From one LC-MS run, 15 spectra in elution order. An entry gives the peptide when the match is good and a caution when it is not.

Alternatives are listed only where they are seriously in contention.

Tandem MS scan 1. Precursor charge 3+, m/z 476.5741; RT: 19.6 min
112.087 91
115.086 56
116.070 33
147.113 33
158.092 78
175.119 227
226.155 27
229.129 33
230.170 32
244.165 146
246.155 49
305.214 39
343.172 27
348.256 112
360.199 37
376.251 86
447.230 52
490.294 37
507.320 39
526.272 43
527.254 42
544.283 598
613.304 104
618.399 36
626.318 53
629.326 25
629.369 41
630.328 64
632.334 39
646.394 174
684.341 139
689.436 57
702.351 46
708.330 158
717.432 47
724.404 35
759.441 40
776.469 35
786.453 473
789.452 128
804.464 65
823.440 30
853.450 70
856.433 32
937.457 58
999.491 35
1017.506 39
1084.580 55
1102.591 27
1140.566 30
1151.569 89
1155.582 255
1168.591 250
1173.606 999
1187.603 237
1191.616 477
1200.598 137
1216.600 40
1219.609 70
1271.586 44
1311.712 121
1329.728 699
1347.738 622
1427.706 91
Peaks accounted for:
- y1, 175.119
- y2, 246.155
- y3, 360.199
- y4, 447.230
- y5, 544.283
- b1, 376.251
- b2, 490.294
- b3, 646.394
- b4, 717.432
- y1-NH3, 158.092
- y2-NH3, 229.129
- y3-NH3, 343.172
- y5-H2O, 526.272
- y5-NH3, 527.254
- y6-H3PO4, 613.304
- y7-H3PO4, 684.341
- b3-NH3, 629.369
- b5-H3PO4, 786.453
- b8-H3PO4, 1084.580
- a1, 348.256
- a3, 618.399
- a4, 689.436
- p, 1427.706
- imm. R-NH3, 112.087
- cleaved tag, 305.214
Best hit: (tmtpro)-ANRAS(ph)PSNAR
Match probability: 99%

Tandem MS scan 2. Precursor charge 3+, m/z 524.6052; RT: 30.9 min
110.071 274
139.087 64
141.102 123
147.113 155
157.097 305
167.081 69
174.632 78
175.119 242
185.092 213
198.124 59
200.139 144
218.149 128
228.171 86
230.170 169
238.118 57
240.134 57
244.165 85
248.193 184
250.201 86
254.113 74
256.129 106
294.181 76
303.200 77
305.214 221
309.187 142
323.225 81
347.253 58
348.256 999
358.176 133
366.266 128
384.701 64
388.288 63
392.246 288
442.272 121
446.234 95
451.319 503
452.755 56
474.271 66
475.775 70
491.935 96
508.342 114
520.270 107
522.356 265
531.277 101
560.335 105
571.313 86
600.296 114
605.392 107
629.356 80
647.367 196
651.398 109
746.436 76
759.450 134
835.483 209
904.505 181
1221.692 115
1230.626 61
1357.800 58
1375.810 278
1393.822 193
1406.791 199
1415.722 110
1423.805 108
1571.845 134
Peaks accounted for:
- y1, 451.319
- y2, 508.342
- y3, 605.392
- y3++, 303.200
- b1, 442.272
- b2, 571.313
- b4-H3PO4++, 384.701
- imm. H, 110.071
- cleaved tag, 305.214
Best hit: (tmtpro)-HEQS(ph)TPGK(tmtpro)
Match probability: 75%
Other possibilities: (tmtpro)-HEQST(ph)PGK(tmtpro) (15%)

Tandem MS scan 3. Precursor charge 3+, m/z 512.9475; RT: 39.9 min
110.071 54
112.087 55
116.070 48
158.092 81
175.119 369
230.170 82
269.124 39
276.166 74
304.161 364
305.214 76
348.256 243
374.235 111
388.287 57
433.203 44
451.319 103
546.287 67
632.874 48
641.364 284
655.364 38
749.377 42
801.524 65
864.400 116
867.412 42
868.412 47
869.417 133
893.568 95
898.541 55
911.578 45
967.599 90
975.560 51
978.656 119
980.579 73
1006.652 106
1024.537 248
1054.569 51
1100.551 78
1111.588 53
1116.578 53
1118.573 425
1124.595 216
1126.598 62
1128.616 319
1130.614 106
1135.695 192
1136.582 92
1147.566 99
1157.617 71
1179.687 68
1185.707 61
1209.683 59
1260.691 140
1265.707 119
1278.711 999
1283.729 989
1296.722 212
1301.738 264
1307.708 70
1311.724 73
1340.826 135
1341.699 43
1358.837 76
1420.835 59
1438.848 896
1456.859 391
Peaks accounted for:
- y1, 175.119
- y2, 304.161
- y3, 433.203
- y4, 546.287
- y1-NH3, 158.092
- b3-H3PO4, 893.568
- b4-H3PO4, 1006.652
- b5-H3PO4, 1135.695
- b6-H3PO4++, 632.874
- imm. R-NH3, 112.087
- cleaved tag, 305.214
Best hit: (tmtpro)-S(ph)K(tmtpro)SIEER
Match probability: 55%
Other possibilities: (tmtpro)-SK(tmtpro)S(ph)IEER (30%)

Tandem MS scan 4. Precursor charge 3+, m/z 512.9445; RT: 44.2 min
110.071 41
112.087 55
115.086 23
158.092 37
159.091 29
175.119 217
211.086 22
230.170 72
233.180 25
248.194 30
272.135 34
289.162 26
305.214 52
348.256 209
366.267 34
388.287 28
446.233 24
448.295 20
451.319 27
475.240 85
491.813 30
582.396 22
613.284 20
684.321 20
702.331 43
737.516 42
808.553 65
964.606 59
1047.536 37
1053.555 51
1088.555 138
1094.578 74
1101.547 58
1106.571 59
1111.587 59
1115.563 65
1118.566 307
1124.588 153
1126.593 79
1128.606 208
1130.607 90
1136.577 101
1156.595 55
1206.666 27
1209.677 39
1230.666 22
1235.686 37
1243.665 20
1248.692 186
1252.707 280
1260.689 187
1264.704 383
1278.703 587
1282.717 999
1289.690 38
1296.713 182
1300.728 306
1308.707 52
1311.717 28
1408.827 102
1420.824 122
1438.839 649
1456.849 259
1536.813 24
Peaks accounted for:
- y1, 175.119
- y2, 289.162
- y3, 475.240
- b1, 737.516
- b2, 808.553
- b3++, 448.295
- y1-NH3, 158.092
- y2-NH3, 272.135
- y6-H3PO4, 702.331
- b4-H3PO4, 964.606
- p, 1536.813
- imm. R-NH3, 112.087
- imm. W, 159.091
- cleaved tag, 305.214
Best hit: (tmtpro)-K(tmtpro)ASS(ph)WNR
Match probability: 85%
Other possibilities: (tmtpro)-K(tmtpro)AS(ph)SWNR (5%)

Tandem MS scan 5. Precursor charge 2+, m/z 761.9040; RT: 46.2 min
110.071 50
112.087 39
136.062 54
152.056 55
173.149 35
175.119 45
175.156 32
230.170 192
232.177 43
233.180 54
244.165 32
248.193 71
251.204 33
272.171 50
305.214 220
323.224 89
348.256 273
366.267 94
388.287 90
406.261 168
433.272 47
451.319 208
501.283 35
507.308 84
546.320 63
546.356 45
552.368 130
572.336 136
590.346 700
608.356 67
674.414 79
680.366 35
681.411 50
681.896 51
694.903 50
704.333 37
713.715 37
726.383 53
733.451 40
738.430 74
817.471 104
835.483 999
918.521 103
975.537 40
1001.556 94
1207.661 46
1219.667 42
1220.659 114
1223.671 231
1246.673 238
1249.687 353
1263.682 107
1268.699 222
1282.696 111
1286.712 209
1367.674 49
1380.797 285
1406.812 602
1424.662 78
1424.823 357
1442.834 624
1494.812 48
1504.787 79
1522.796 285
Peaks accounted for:
- y1, 451.319
- y2, 552.368
- y3, 681.411
- y4, 738.430
- y5, 835.483
- b1, 406.261
- b2, 507.308
- y5-H2O, 817.471
- y6-H3PO4, 918.521
- b3-H3PO4, 590.346
- p, 1522.796
- cleaved tag, 305.214
Best hit: (tmtpro)-TTT(ph)PGETK(tmtpro)
Match probability: 99%

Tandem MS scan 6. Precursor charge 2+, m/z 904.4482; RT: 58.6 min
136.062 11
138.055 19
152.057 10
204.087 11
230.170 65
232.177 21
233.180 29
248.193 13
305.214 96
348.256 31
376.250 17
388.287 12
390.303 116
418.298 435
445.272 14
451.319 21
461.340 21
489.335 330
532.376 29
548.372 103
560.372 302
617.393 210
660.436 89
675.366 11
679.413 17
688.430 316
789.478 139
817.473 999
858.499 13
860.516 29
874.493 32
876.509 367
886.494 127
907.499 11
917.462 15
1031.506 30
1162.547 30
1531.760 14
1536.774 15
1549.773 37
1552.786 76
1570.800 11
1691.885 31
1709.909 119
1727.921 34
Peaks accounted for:
- y1, 451.319
- y2, 548.372
- y3, 679.413
- y5, 907.499
- b1, 376.250
- b2-H3PO4, 445.272
- b4-H3PO4, 675.366
- b7-H3PO4, 917.462
- b8-H3PO4, 1031.506
- b9-H3PO4, 1162.547
- a1, 348.256
- cleaved tag, 305.214
Best hit: (tmtpro)-AS(ph)TEGANNMPK(tmtpro)
Match probability: 65%
Other possibilities: (tmtpro)-AST(ph)EGANNMPK(tmtpro) (25%)

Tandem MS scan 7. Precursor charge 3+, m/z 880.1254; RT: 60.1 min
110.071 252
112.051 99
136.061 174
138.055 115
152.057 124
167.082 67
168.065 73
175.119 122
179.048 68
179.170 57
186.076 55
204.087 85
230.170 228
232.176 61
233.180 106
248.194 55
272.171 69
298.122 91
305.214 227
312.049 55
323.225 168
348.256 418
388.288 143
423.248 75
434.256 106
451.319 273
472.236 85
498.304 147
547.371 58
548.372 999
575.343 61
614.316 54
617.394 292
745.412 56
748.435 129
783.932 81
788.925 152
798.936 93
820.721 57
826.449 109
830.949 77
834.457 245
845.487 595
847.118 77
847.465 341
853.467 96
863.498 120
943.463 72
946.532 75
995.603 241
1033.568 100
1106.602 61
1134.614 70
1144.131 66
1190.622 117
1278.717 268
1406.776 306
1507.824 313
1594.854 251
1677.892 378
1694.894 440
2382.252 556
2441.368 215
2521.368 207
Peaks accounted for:
- y1, 451.319
- y2, 548.372
- y5, 943.463
- y5++, 472.236
- b1, 434.256
- b3, 995.603
- b3++, 498.304
- b5++, 575.343
- b6, 1278.717
- b7, 1406.776
- b8, 1507.824
- b9, 1594.854
- y3-H3PO4, 617.394
- y4-H3PO4, 748.435
- y5-H3PO4, 845.487
- y5-H3PO4++, 423.248
- y6-H3PO4, 946.532
- y7-H3PO4, 1033.568
- y8-H3PO4, 1134.614
- b8-H2O++, 745.412
- b9-H2O++, 788.925
- b10-H2O, 1677.892
- p-H3PO4+++, 847.465
- cleaved tag, 305.214
Best hit: (tmtpro)-EK(tmtpro)EPGEQTSTPMS(ph)PK(tmtpro)
Match probability: 99%

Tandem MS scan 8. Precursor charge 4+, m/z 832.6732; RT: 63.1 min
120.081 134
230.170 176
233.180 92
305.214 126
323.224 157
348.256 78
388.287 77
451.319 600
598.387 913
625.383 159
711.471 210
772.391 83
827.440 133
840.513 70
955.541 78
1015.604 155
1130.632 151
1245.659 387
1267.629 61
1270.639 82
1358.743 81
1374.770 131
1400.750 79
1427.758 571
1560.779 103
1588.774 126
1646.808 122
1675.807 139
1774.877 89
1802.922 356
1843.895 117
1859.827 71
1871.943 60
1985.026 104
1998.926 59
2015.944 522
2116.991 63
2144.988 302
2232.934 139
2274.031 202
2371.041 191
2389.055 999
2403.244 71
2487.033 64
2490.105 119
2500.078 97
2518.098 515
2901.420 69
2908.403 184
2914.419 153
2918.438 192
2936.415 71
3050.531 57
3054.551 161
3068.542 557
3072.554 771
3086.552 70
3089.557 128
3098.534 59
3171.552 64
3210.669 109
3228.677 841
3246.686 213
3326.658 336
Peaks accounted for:
- y1, 451.319
- y3, 625.383
- y5, 827.440
- y7, 1374.770
- y11, 1802.922
- b3, 1015.604
- b4, 1130.632
- b5, 1245.659
- b6, 1358.743
- y12-H3PO4, 1871.943
- y13-H3PO4, 1985.026
- b7-H3PO4, 1427.758
- b13-H3PO4, 2403.244
- cleaved tag, 305.214
Best hit: (tmtpro)-K(tmtpro)YDDDIS(ph)PSEDK(tmtpro)DSDSSK(tmtpro)
Match probability: 98%

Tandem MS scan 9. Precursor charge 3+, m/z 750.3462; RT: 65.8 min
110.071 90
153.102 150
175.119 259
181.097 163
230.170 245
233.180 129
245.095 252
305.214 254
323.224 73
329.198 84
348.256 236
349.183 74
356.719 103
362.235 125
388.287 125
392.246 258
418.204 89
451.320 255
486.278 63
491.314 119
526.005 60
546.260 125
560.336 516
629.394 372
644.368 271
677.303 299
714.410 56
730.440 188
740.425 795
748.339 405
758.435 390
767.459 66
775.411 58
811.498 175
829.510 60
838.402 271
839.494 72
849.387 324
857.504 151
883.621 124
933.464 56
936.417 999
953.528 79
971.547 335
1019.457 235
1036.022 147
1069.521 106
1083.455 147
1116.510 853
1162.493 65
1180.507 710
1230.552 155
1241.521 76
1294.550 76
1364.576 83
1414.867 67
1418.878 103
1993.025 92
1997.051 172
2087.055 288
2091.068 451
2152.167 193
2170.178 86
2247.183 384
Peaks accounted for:
- y1, 175.119
- y3, 418.204
- y4, 546.260
- y5, 677.303
- y6, 748.339
- y7, 849.387
- y8, 936.417
- y9, 1083.455
- y10, 1180.507
- y11, 1294.550
- b1, 392.246
- b2, 491.314
- b7, 1069.521
- y9-CH4SO, 1019.457
- y10-CH4SO, 1116.510
- y10-H2O, 1162.493
- y11-CH4SO, 1230.552
- b3-H3PO4, 560.336
- b5-H3PO4, 758.435
- b5-H2O, 838.402
- b6-H3PO4, 857.504
- b7-H3PO4, 971.547
- internal-PM(ox), 245.095
- cleaved tag, 305.214
Best hit: (tmtpro)-SVS(ph)PTVNPM(ox)STAMQNER
Match probability: 99%

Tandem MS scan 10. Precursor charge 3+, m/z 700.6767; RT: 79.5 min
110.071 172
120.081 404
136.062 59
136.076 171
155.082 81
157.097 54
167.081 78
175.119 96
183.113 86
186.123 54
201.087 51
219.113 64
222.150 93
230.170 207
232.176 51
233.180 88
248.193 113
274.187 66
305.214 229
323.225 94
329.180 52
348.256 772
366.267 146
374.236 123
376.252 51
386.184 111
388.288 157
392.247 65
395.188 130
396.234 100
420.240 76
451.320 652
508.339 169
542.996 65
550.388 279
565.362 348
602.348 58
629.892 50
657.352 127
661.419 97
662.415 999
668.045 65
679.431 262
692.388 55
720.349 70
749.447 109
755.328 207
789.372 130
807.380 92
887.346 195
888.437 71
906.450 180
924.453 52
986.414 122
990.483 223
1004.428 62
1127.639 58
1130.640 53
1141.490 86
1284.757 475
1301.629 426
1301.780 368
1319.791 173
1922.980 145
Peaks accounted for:
- y1, 451.320
- y2, 508.339
- y3, 565.362
- y4, 662.415
- y5, 749.447
- b1, 420.240
- b7, 1004.428
- b5-H3PO4, 720.349
- b6-H3PO4, 807.380
- b6-H2O, 887.346
- b7-H3PO4, 906.450
- b7-H2O, 986.414
- a1, 392.247
- imm. F, 120.081
- cleaved tag, 305.214
Best hit: (tmtpro)-DSGS(ph)SSVFAESPGGK(tmtpro)
Match probability: 50%
Other possibilities: (tmtpro)-DS(ph)GSSSVFAESPGGK(tmtpro) (25%); (tmtpro)-DSGSS(ph)SVFAESPGGK(tmtpro) (20%)

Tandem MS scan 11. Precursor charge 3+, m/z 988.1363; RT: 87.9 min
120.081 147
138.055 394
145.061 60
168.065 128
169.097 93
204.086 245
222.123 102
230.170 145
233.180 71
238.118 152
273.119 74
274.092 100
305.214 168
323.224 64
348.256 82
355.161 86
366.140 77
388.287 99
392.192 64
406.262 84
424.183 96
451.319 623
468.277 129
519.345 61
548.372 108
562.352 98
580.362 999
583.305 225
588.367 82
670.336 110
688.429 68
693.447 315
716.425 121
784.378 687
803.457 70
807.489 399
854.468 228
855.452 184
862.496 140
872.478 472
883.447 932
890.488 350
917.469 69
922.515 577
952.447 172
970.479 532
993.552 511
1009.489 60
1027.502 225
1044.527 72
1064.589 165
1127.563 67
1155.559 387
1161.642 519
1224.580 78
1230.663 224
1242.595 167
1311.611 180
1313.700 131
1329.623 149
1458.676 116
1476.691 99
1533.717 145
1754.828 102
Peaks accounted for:
- y1, 451.319
- y2, 580.362
- y3, 693.447
- y4, 807.489
- y5, 922.515
- y6, 993.552
- y7, 1064.589
- y8, 1161.642
- b1, 468.277
- b2, 583.305
- b3, 670.336
- b4, 784.378
- b5, 883.447
- b6, 970.479
- b7, 1027.502
- b8, 1155.559
- b9, 1242.595
- b10, 1329.623
- b11, 1476.691
- b12, 1533.717
- y2-H2O, 562.352
- y9-H3PO4, 1230.663
- b7-H2O, 1009.489
- b9-H2O, 1224.580
- b10-H2O, 1311.611
- b11-H2O, 1458.676
- a5, 855.452
- a8, 1127.563
- internal-SG, 145.061
- internal-PA, 169.097
- internal-SGQ, 273.119
- internal-PAAD, 355.161
- imm. F, 120.081
- cleaved tag, 305.214
Best hit: (tmtpro)-YDSNVSGQSSFGTS(ph)PAADNIEK(tmtpro)
Match probability: 98%

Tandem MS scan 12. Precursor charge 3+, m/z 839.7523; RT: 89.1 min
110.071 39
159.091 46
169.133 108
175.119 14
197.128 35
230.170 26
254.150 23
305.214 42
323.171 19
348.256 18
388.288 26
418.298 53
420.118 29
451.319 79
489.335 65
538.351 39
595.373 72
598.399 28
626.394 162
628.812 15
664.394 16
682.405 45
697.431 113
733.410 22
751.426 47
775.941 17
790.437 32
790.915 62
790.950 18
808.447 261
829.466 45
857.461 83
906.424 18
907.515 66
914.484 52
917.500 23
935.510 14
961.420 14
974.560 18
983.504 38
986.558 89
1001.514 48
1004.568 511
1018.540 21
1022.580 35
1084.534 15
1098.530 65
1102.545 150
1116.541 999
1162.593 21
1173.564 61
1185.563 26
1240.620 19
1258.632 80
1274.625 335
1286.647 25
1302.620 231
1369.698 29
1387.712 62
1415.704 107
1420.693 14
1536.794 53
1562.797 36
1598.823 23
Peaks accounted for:
- y1, 451.319
- y2, 538.351
- y3, 595.373
- y4, 682.405
- y6, 906.424
- y8, 1102.545
- b1, 418.298
- b2, 489.335
- b3, 626.394
- b4, 697.431
- b5, 857.461
- b6, 914.484
- b7, 1001.514
- b8, 1116.541
- b9, 1302.620
- b10, 1415.704
- y4-H2O, 664.394
- y5-H3PO4, 751.426
- y6-H3PO4, 808.447
- y7-H3PO4, 907.515
- y8-H3PO4, 1004.568
- y8-H2O, 1084.534
- y13-H3PO4, 1562.797
- b7-H2O, 983.504
- b8-H2O, 1098.530
- a3, 598.399
- a5, 829.466
- a9, 1274.625
- a10, 1387.712
- internal-PV-CO, 169.133
- internal-PV, 197.128
- internal-PVG, 254.150
- internal-C(cam)GSD, 420.118
- imm. H, 110.071
- imm. W, 159.091
- cleaved tag, 305.214
Best hit: (tmtpro)-LAHAC(cam)GSDWIPVGS(ph)SGSK(tmtpro)
Match probability: 90%
Other possibilities: (tmtpro)-LAHAC(cam)GSDWIPVGSS(ph)GSK(tmtpro) (5%)

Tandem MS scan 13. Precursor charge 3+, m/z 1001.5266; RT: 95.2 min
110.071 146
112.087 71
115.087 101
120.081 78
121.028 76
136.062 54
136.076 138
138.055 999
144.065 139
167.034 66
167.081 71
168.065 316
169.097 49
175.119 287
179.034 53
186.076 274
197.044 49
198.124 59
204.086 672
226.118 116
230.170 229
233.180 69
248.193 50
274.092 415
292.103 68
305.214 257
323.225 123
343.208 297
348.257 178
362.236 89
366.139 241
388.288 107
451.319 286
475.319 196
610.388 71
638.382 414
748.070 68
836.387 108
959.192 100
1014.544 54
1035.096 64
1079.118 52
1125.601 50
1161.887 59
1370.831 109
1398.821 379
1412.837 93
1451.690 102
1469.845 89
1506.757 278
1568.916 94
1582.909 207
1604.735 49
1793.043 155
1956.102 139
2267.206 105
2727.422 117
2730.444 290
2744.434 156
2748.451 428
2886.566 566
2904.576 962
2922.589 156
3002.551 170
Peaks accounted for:
- y1, 175.119
- y3, 343.208
- y14, 1604.735
- b1, 362.236
- b2, 475.319
- b3, 638.382
- b8, 1398.821
- b10, 1582.909
- b12, 1793.043
- b13, 1956.102
- b14++, 1035.096
- y8-H3PO4, 836.387
- y14-H3PO4, 1506.757
- y19-H3PO4, 2267.206
- b21-H3PO4, 2730.444
- a3, 610.388
- a8, 1370.831
- p, 3002.551
- imm. R-NH3, 112.087
- imm. Y, 136.076
- cleaved tag, 305.214
Best hit: (tmtpro)-GLYPGSSK(tmtpro)PSPIYISSYSS(ph)PAR
Match probability: 50%
Other possibilities: (tmtpro)-GLYPGSSK(tmtpro)PSPIYISS(ph)YSSPAR (15%); (tmtpro)-GLYPGSSK(tmtpro)PSPIYIS(ph)SYSSPAR (15%); (tmtpro)-GLYPGSSK(tmtpro)PSPIYISSYS(ph)SPAR (10%)

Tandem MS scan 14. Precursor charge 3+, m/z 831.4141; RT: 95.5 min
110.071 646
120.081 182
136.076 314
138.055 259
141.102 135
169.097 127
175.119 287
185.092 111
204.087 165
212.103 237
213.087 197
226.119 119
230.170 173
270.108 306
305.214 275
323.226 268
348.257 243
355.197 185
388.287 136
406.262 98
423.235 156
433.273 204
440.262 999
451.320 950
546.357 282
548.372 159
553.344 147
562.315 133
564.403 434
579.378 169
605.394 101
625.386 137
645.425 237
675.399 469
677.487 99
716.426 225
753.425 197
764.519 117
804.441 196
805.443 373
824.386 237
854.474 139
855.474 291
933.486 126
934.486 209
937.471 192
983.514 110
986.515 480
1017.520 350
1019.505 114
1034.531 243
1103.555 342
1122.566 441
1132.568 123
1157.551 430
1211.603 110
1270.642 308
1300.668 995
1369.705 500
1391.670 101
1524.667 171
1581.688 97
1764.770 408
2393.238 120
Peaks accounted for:
- y1, 175.119
- y10, 1132.568
- y12, 1300.668
- b1, 406.262
- b3-H3PO4, 562.315
- imm. H, 110.071
- cleaved tag, 305.214
Best hit: (tmtpro)-TSS(ph)PANLHPALQAVQSAMER
Match probability: 60%
Other possibilities: (tmtpro)-TS(ph)SPANLHPALQAVQSAMER (30%)

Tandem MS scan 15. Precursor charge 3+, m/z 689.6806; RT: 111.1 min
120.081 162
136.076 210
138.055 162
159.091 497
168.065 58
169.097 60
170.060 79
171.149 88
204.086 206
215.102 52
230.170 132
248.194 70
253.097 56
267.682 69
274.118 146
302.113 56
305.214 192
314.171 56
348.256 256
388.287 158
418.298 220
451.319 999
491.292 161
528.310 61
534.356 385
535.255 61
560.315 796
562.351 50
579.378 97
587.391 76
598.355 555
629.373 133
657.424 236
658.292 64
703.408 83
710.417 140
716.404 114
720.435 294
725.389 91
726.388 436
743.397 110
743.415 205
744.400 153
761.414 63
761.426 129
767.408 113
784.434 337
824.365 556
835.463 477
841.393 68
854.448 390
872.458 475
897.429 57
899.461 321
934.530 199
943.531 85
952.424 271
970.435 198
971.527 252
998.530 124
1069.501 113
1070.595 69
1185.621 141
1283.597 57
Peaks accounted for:
- y1, 451.319
- y2, 598.355
- y3, 784.434
- y4, 899.461
- y5, 998.530
- b1, 491.292
- b2, 658.292
- b5, 970.435
- b6, 1069.501
- b8, 1283.597
- y2-CH4SO, 534.356
- y3-CH4SO, 720.435
- y3-NH3, 767.408
- y4-CH4SO, 835.463
- y5-CH4SO, 934.530
- b2-H3PO4, 560.315
- b4-H3PO4, 744.400
- b4-H2O, 824.365
- b5-H3PO4, 872.458
- b5-H2O, 952.424
- b6-H3PO4, 971.527
- b7-H3PO4, 1070.595
- b8-H3PO4, 1185.621
- internal-VD, 215.102
- internal-DW-CO, 274.118
- internal-DW, 302.113
- internal-VVD, 314.171
- imm. W, 159.091
- cleaved tag, 305.214
Best hit: (tmtpro)-WS(ph)PSQVVDWM(ox)K(tmtpro)
Match probability: 99%

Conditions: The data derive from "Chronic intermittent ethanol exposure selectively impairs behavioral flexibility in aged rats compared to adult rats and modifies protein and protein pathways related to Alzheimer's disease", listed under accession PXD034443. The biological source of the sample is Rattus norvegicus. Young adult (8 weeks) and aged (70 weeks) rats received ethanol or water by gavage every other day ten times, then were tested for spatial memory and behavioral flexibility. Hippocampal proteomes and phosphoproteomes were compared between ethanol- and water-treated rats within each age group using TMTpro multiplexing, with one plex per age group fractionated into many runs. Recorded for this sample: material: hippocampus; time: aged (70 weeks old at start); extract: phosphopeptide enrichment; tmt mix: ethanol gavage and water gavage rats; fraction: 5. The proteins were cleaved with trypsin. What were the spectra measured on? Q Exactive HF.